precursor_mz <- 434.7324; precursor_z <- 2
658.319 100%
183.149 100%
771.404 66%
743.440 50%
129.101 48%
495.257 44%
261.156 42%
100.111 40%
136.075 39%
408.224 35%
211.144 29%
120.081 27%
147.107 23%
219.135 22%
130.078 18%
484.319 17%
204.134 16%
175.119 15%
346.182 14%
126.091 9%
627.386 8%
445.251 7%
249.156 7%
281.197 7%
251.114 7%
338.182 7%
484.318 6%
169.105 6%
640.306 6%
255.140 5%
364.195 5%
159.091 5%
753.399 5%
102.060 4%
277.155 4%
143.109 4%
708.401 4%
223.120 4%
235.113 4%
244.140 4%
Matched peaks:
204.134	y2 +GK
261.156	y3 +G
408.224	y4 +F
495.257	y5 +S
658.319	y6 +Y
771.404	y7 +L
211.144	b2 +PL
129.101	y1-H2O
640.306	y6-H2O
753.399	y7-H2O
183.149	a2
277.155	int. LY
120.081	F immonium
136.075	Y immonium
Sequence: PLYSFGGK
Assignment confidence: confident
Modifications: none
Molecular formula: C42H61N9O11
Mass error: +1.4 ppm
Matched intensity: 65%
Cleavages seen: 6 of 7
Neutral mass: 867.450 Da
Order taken from the database: G7-K8

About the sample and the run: Protein cleavage by trypsin.